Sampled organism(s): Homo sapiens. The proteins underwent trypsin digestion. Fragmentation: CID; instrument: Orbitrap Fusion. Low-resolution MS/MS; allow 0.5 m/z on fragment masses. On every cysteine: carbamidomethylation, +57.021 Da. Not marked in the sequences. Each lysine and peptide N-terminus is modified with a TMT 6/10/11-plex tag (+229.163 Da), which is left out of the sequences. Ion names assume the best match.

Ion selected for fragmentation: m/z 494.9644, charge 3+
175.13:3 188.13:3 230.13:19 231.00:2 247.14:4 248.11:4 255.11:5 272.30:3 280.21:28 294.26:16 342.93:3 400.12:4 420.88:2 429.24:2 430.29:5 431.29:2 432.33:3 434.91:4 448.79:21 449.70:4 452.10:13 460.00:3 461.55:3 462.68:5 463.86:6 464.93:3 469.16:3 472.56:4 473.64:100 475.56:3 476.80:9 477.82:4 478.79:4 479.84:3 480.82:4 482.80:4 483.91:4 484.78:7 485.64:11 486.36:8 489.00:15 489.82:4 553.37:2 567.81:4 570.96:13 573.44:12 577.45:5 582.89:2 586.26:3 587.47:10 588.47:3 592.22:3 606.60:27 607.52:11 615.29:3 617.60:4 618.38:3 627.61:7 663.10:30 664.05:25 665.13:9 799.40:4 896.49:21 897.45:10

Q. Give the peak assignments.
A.
y(1) +R	175.13
y(2) +P	272.30
y(6)	615.29
y(8) +PS	799.40
y(9) +P	896.49
y(9)^2	448.79
b(1) +K	587.47
b(1)^2	294.26
b(7)^2	570.96
b(8)^2 +A	606.60
precursor-H2O^3	489.00
b(1) iso1	588.47
y(9) iso1	897.45

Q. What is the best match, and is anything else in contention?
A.
- KPPSGSQAPR (95%)

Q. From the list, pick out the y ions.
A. y1, y2, y6, y8 and y9.